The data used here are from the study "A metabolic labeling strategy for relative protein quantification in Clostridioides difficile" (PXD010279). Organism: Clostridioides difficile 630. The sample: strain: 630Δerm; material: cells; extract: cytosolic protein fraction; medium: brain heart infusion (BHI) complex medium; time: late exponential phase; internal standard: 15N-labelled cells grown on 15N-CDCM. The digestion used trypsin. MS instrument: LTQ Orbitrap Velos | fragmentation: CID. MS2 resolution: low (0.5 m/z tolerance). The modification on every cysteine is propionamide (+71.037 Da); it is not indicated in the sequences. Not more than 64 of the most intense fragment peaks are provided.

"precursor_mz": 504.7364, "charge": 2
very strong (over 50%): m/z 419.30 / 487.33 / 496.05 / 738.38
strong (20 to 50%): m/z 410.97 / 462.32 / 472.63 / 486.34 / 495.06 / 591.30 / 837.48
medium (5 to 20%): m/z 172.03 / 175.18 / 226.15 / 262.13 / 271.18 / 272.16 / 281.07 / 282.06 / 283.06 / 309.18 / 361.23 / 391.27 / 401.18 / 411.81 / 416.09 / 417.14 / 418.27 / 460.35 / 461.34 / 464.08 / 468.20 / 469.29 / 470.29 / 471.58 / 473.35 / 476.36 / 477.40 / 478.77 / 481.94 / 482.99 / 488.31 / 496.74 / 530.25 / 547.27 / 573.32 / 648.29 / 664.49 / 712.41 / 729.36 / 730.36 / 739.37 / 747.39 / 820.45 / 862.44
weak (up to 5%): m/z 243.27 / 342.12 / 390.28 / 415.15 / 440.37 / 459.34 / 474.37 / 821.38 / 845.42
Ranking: {"GNVM[Oxidation]ETVDK": "high, 99%"}
Modifications: oxidation on M4 | Formula: C40H69N11O17S | Precursor mass error: -1.1 ppm | Bond coverage: 8 of 8 | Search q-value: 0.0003 | Source protein: Proline--tRNA ligase 2 (proS2, Q18CD7) | Location: 305-313 | Protein's organism: Clostridioides difficile | Order not fixed by the main ion series: none
What each peak is: 172.03 is b2+ | 243.27 is a3+ | 262.13 is y2+ | 271.18 is b3+ | 361.23 is y3+ | 401.18 is b4-NH3+ | 418.27 is b4+ | 419.30 is y7++ | 462.32 is y4+ | 476.36 is y8++ | 496.05 is prec-H2O++ | 530.25 is b5-NH3+ | 547.27 is b5+ | 573.32 is y5-H2O+ | 591.30 is y5+ | 648.29 is b6+ | 729.36 is b7-H2O+ | 730.36 is b7-NH3+ | 738.38 is y6+ | 739.37 is y6+ isotope | 747.39 is b7+ | 820.45 is y7-NH3+ | 837.48 is y7+ | 845.42 is b8-NH3+ | 862.44 is b8+